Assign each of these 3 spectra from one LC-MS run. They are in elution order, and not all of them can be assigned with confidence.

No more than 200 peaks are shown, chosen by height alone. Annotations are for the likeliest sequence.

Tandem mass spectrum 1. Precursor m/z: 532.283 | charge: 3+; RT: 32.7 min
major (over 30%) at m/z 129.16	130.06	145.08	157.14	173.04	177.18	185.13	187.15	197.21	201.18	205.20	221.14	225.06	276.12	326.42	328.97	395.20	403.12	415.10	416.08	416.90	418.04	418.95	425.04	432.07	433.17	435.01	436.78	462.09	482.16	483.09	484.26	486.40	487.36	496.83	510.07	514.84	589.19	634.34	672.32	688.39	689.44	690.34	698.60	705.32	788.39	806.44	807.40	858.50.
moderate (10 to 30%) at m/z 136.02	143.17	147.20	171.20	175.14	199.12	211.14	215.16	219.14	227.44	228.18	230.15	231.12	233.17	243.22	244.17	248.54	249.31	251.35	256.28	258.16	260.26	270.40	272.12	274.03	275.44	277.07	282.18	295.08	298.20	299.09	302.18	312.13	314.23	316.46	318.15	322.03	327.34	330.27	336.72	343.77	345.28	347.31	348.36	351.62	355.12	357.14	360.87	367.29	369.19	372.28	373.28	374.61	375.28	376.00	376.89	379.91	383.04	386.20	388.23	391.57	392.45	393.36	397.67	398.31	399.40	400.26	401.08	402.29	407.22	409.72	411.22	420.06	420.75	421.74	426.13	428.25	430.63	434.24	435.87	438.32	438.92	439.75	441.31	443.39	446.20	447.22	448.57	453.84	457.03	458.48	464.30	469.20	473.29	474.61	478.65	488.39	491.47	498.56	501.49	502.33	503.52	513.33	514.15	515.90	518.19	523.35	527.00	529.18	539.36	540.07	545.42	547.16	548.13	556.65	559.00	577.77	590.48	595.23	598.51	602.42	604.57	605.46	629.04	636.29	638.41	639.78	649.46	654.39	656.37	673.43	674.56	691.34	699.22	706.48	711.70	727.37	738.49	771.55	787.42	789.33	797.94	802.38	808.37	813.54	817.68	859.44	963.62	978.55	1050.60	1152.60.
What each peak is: no ion series assigned
Call: unknown

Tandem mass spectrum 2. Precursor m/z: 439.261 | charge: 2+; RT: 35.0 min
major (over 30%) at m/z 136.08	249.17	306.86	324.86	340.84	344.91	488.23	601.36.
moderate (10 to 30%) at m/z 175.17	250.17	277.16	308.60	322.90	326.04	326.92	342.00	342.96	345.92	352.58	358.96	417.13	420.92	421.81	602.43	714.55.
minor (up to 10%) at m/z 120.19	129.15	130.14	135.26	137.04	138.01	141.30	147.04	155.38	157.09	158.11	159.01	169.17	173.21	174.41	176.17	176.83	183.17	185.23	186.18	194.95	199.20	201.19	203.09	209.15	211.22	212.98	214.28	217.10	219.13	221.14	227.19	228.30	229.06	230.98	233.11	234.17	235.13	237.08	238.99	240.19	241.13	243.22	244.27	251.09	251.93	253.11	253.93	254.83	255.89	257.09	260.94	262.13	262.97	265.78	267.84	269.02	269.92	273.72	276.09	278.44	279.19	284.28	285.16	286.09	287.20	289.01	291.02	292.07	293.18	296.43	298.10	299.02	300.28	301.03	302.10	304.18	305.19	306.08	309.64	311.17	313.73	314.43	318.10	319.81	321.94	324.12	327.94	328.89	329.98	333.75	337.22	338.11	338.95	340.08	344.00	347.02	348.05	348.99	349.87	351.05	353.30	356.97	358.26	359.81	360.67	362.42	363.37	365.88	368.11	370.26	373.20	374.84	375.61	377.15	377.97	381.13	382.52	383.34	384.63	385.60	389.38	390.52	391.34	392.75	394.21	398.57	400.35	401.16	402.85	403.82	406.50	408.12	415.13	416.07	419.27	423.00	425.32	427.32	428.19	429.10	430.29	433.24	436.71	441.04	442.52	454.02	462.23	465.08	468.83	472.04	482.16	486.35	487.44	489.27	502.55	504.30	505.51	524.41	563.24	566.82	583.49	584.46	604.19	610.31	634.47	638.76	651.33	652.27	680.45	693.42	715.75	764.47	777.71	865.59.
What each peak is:
- 175.17: y1
- 304.18: y2
- 417.13: y3
- 488.23: y4
- 601.36: y5
- 714.55: y6
- 277.16: b2
- 249.17: a2
- 489.27: y4+i
- 602.43: y5+i
- 715.75: y6+i
Call: YLLALER (confidence 85%)
Molecular formula: C41H68N10O11

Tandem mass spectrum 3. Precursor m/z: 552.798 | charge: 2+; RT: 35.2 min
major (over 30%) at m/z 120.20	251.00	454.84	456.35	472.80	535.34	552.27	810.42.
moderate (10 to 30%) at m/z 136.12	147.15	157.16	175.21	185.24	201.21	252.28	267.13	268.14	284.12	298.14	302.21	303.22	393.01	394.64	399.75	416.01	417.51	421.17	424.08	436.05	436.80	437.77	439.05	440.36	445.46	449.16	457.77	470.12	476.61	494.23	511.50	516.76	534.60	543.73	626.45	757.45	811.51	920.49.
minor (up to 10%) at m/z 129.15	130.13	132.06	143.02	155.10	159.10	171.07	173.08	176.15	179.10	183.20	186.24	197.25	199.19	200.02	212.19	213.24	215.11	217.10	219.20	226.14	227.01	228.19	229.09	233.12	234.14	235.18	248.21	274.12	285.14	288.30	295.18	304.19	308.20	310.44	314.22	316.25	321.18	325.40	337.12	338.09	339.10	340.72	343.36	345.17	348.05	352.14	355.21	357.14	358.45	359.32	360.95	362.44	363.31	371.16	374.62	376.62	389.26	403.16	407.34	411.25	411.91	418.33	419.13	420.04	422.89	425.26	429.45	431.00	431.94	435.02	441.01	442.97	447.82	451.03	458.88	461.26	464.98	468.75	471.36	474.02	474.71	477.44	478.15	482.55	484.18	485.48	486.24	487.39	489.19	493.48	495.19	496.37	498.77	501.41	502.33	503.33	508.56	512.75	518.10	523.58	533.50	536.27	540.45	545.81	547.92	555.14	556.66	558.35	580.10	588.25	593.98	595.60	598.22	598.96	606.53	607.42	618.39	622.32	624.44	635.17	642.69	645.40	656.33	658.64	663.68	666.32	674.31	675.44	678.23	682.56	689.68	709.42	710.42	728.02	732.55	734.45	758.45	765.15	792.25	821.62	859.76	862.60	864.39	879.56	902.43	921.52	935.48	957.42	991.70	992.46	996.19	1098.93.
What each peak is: no ion series assigned
Call: not identified

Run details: The biological source of the sample is Arabidopsis thaliana. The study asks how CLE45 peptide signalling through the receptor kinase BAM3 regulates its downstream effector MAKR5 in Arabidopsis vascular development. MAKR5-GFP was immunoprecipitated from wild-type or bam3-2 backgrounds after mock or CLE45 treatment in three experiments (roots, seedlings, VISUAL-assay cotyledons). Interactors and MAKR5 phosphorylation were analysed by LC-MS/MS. The sample: treatment: CLE45 peptide; material: seedlings; dose: 20 nM; time: 2 h treatment; extract: anti-GFP immunoprecipitate, MAKR5 gel band 60-100 kDa. Cleavage enzyme: trypsin. Instrument for these spectra: Orbitrap Fusion. Low-resolution MS/MS; allow 0.5 m/z on fragment masses.